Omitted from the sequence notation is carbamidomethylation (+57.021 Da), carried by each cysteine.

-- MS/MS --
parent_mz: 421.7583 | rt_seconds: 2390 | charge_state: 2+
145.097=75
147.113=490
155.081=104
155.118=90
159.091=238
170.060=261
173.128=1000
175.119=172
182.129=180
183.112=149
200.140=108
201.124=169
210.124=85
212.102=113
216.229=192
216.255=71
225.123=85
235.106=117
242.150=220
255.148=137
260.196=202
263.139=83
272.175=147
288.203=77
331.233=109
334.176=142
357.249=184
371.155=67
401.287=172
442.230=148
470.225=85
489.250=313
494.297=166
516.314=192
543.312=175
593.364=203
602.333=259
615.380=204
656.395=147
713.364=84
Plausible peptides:
1) QVVDLIR [highly likely, 95%]
PTMs: none | Elemental formula: C37H67N11O11 | Theoretical neutral mass: 841.5022 Da | Intensity explained: 16% | Stretches of unproven order: Q1-V2
Explained peaks: 175.12: y1 | 200.14: a2 | 210.12: b2-H2O | 288.20: y2 | 401.29: y3 | 442.23: b4 | 516.31: y4 | 615.38: y5

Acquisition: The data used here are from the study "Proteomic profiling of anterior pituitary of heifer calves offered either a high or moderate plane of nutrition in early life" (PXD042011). The sample derives from Bos taurus. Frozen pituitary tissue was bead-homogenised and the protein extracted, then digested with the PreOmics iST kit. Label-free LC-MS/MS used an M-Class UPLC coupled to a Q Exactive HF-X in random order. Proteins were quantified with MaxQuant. Recorded for this sample: material: anterior pituitary; time: 21 weeks of age. Proteolysis: trypsin. Method used for fragmentation: HCD.